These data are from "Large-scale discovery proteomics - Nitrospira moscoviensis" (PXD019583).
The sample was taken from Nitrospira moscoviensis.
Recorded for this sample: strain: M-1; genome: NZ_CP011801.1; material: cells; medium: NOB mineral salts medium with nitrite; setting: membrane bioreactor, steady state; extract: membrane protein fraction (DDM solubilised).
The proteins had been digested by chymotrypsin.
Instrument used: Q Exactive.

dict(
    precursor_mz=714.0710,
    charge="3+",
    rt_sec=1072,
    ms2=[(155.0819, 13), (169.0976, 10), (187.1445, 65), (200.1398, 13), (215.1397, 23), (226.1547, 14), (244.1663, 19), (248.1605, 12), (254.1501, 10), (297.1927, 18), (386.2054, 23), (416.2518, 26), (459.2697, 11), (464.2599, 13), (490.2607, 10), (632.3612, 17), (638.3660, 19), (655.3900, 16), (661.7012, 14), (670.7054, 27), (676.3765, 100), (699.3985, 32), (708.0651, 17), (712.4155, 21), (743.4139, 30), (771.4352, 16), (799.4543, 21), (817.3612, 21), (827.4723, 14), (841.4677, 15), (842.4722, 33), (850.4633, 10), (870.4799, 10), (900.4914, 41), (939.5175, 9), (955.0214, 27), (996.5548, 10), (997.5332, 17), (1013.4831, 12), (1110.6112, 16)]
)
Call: TLARSNQRSLITSGPVGRNL (confidence 0.90)
Mods: none
Precursor mass error: +1.8 ppm
Species: Nitrospira moscoviensis
Measured neutral mass: 2139.191 Da
Order not shown by the fragments: T1-L2, A3-Q7, S9-I11, P15-V16, G17-L20
Ions assigned:
* 459.2697 = y4
* 655.3900 = y6
* 712.4155 = y7
* 799.4543 = y8
* 900.4914 = y9
* 215.1397 = b2
* 386.2054 = b7²⁺
* 464.2599 = b8²⁺
* 743.4139 = b14²⁺
* 841.4677 = b16²⁺
* 638.3660 = y6-NH3
* 996.5548 = y10-NH3
* 955.0214 = y18-NH3²⁺
* 997.5332 = b9-NH3
* 1110.6112 = b10-NH3
* 939.5175 = b18-NH3²⁺
* 187.1445 = a2
* 708.0651 = precursor-H2O³⁺
* 155.0819 = GP internal
* 254.1501 = GPV internal